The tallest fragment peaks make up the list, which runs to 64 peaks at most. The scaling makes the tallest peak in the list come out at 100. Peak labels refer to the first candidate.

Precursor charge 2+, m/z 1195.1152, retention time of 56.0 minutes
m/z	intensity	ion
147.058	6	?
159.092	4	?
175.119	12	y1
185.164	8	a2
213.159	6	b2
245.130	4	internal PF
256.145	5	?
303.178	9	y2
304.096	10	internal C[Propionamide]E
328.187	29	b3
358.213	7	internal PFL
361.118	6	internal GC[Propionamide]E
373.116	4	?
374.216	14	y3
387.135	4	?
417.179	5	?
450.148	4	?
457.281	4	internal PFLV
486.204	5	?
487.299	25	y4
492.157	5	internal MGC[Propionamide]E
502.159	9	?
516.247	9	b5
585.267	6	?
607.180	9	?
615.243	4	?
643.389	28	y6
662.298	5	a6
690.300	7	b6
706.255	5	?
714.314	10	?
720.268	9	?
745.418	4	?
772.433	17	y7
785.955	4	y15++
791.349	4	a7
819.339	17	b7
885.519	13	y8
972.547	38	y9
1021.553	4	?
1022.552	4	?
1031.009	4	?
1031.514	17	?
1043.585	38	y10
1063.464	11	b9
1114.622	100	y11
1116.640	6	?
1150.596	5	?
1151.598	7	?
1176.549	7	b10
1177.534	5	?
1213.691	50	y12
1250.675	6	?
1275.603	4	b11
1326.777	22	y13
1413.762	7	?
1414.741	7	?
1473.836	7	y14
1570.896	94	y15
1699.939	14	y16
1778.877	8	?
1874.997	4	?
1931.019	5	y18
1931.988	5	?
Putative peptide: LVDMGC[Propionamide]EPFLVAASLEGVLAQR (probable, 90%)
Calculated mass: 2388.2181 Da
Precursor error: -1.0 ppm
Share of listed intensity explained: 78%
Bond coverage: 19 of 21
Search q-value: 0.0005
Organism: Akkermansia muciniphila
Precursor neutral mass: 2388.216 Da
Order not shown by the fragments: L1-V2, G17-V18

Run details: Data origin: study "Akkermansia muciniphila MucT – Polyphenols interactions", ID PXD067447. The sample was prepared from Akkermansia muciniphila ATCC BAA-835. Conditions of this sample: strain: MucT (ATCC BAA-835); material: cells; medium: basal medium; treatment: vehicle control; time: 12 h. Protein cleavage by trypsin. The instrument in this experiment was Orbitrap Exploris 480; ions were fragmented by HCD.